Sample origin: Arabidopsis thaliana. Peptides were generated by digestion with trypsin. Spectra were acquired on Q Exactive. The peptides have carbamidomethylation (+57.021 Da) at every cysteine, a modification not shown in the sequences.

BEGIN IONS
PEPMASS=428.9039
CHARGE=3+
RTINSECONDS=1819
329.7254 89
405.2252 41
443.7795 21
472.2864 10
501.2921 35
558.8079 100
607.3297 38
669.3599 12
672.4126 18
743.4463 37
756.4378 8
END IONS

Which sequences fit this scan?
APDDLDTRLLR 99%

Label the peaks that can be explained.
329.7254: y5++
405.2252: y10+++
443.7795: y7++
501.2921: y8++
558.8079: y9++
607.3297: y10++
756.4378: y6-NH3